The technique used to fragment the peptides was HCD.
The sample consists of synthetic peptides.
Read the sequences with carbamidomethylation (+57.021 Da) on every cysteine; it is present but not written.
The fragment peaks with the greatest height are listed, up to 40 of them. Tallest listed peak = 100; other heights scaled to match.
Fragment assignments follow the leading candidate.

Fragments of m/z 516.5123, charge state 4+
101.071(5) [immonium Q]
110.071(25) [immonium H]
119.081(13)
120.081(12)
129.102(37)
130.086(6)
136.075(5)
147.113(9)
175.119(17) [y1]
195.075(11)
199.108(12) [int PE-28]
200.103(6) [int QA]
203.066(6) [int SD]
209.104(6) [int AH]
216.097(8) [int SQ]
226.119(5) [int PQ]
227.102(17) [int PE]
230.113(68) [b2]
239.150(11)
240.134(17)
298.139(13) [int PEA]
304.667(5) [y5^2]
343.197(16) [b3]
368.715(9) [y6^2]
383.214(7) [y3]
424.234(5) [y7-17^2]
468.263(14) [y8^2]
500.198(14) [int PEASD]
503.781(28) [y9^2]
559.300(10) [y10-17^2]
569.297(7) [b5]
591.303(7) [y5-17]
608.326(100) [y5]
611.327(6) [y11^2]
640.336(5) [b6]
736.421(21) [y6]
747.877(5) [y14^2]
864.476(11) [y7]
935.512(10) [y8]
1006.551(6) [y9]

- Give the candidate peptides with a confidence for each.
  TQIPEASDSQAAQKPQAHR
Match confidence: confident

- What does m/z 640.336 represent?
  That's b6 at m/z 640.336, in other words the first 6 residues (TQIPEA), charge 1+.

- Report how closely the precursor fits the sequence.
  m/z (calc) = 516.5121; error = +0.4 ppm.